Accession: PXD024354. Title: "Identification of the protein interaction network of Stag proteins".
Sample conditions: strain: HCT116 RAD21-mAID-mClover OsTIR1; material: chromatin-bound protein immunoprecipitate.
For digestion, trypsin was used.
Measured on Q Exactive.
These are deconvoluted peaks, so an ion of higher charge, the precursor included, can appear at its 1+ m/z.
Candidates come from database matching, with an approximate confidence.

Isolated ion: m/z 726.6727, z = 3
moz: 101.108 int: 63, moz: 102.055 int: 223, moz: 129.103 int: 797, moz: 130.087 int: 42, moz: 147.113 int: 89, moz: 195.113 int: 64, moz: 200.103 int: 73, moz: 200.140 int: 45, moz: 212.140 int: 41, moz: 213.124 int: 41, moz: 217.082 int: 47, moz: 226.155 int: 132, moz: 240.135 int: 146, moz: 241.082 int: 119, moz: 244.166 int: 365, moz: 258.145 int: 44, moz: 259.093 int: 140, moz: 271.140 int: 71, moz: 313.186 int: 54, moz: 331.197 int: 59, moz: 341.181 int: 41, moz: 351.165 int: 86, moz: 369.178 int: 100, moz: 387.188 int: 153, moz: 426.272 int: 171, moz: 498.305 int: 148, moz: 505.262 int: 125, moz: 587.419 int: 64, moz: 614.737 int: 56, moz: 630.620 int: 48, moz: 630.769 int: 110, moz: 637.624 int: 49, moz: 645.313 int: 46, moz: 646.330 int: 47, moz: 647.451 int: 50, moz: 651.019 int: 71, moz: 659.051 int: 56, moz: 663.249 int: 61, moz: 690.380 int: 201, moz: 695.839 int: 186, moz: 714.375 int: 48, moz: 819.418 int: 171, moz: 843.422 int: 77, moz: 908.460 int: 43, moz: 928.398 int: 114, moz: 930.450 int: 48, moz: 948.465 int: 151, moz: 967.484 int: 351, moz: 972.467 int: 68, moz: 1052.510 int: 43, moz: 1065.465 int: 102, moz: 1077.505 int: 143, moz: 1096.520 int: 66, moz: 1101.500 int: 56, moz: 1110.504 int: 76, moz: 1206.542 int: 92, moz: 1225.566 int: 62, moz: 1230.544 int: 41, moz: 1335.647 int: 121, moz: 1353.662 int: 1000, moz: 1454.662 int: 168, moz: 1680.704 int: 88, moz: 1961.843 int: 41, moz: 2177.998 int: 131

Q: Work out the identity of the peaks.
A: y_1+ at 147.113, y_2+ at 244.166, y_3+ at 331.197, y_5+ at 505.262, y_7+ at 690.380, y_8+ at 819.418, y_9+ at 948.465, y_10+ at 1077.505, y_11+ at 1206.542, y_15+ at 1680.704, b_2+ at 200.140, b_5+ at 498.305, b_7+ at 714.375, b_8+ at 843.422, b_9+ at 972.467, b_10+ at 1101.500, b_11+ at 1230.544, y_1-H2O+ at 129.103, y_1-NH3+ at 130.087, y_2-H2O+ at 226.155, y_3-H2O+ at 313.186, y_9-H2O+ at 930.450, y_18-NH3+ at 1961.843, a_1+ at 101.108, p+ at 2177.998, int. AVS-H2O at 240.135, int. AVS at 258.145, int. AQA at 271.140, int. AVSE at 387.188, E immonium at 102.055

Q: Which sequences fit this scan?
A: KAQAVSEEEEEEEGKSSSPK
Conf.: near certain, 99%

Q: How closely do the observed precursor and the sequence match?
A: The m/z should be 726.6730 in theory, so the error is -0.4 ppm.